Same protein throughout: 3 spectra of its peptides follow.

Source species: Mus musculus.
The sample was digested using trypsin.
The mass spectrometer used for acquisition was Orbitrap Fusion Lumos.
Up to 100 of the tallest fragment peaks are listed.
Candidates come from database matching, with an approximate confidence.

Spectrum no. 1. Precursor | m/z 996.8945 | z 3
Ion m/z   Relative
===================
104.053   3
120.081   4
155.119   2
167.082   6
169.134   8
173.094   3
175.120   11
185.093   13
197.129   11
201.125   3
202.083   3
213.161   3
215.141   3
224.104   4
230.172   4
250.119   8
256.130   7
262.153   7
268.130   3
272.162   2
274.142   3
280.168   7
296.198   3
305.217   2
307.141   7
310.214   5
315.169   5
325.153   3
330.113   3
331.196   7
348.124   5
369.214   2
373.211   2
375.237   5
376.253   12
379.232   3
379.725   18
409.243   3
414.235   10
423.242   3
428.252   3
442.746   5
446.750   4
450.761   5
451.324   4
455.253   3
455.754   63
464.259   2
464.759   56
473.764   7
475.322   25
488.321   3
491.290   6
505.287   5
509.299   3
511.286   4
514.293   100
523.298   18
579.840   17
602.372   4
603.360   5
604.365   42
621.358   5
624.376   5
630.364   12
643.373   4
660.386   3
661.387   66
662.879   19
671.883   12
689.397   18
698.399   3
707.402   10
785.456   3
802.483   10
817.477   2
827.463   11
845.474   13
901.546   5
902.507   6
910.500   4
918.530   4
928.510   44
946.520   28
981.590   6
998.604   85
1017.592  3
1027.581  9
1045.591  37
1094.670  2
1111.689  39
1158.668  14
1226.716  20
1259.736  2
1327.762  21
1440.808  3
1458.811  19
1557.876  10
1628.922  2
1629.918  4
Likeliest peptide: (+304.21)-AVEGPSTVLTTAVMTDLPVISNILSR
Estimated probability: 99%
Peak annotations: 175.12 = y1, 262.15 = y2, 375.24 = y3, 488.32 = y4, 689.40 = y6, 802.48 = y7, 901.55 = y8, 998.60 = y9, 1111.69 = y10, 1226.72 = y11, 1327.76 = y12, 1458.81 = y13, 1557.88 = y14, 1628.92 = y15, 376.25 = b1, 475.32 = b2, 604.37 = b3, 661.39 = b4, 845.47 = b6, 946.52 = b7, 1045.59 = b8, 1158.67 = b9, 785.46 = y7-NH3, 491.29 = y9-NH3++, 1094.67 = y10-NH3, 1440.81 = y13-H2O, 643.37 = b4-H2O, 827.46 = b6-H2O, 928.51 = b7-H2O, 1027.58 = b8-H2O, 817.48 = a6, 918.53 = a7, 1017.59 = a8, 167.08 = internal PS-H2O, 169.13 = internal PV-CO, 173.09 = internal TA, 185.09 = internal PS, 197.13 = internal PV, 201.13 = internal TV, 202.08 = internal SN, 213.16 = internal VL, 215.14 = internal LT, 256.13 = internal TTA-H2O, 272.16 = internal TAV, 274.14 = internal TTA, 310.21 = internal LPV, 315.17 = internal ISN, 330.11 = internal MTD-H2O, 348.12 = internal MTD, 373.21 = internal TTAV, 414.24 = internal VISN, 428.25 = internal ISNI, 624.38 = internal PVISNI, 104.05 = imm M, 305.22 = whole tag, 1629.92 = y15 iso1

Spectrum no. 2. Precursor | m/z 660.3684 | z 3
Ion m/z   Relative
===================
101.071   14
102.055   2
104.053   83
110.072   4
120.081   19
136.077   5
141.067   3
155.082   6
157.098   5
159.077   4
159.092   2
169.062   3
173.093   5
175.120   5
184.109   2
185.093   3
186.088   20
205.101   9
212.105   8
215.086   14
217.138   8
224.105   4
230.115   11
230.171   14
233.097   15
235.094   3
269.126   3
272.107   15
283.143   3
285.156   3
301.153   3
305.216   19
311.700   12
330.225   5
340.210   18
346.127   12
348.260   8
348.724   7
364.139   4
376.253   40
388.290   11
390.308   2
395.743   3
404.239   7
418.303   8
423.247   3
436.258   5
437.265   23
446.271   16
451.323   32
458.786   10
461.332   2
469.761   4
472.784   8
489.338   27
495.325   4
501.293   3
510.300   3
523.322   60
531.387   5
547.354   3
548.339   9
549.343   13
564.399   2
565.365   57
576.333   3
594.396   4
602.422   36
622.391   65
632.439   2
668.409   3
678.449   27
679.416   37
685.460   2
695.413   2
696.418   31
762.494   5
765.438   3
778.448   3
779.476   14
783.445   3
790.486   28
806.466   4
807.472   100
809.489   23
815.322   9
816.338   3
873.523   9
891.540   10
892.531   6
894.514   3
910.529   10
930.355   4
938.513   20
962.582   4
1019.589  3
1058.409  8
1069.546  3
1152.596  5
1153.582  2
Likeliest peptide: (+304.21)-AFVGQMMTMLNK(+304.21)
Estimated probability: 99%
Peak annotations: 451.32 = y1, 565.37 = y2, 678.45 = y3, 809.49 = y4, 376.25 = b1, 523.32 = b2, 622.39 = b3, 679.42 = b4, 807.47 = b5, 938.51 = b6, 1069.55 = b7, 547.35 = y2-H2O, 548.34 = y2-NH3, 892.53 = y5-H2O, 1152.60 = b8-H2O, 1153.58 = b8-NH3, 348.26 = a1, 495.33 = a2, 594.40 = a3, 779.48 = a5, 157.10 = internal VG, 186.09 = internal GQ, 205.10 = internal MT-CO, 215.09 = internal MT-H2O, 233.10 = internal MT, 285.16 = internal VGQ, 346.13 = internal MMT-H2O, 364.14 = internal MMT, 101.07 = imm Q, 104.05 = imm M, 120.08 = imm F, 305.22 = whole tag

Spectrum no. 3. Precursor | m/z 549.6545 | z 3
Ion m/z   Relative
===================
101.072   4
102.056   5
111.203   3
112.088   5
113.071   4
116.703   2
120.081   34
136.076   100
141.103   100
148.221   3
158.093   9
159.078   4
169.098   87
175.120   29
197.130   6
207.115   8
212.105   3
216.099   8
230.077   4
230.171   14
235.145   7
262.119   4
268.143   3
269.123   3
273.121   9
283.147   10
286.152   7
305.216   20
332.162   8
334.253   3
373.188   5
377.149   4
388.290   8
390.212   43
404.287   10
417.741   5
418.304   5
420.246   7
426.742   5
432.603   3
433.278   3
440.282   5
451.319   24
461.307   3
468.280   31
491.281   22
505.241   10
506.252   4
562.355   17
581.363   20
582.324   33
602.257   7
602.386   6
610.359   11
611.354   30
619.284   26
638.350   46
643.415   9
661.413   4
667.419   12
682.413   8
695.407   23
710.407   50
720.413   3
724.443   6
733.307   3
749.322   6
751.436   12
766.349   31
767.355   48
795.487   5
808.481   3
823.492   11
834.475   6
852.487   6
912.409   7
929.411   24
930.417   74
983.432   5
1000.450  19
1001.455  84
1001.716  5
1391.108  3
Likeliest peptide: (+304.21)-DAFITAIC(+57.02)K(+304.21)
Estimated probability: 99%
Peak annotations: 451.32 = y1, 611.35 = y2, 724.44 = y3, 795.49 = y4, 420.25 = b1, 491.28 = b2, 638.35 = b3, 751.44 = b4, 852.49 = b5, 834.48 = b5-H2O, 610.36 = a3, 120.08 = imm F, 305.22 = whole tag

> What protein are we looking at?
Protein MON2 homolog (Mon2, Q80TL7).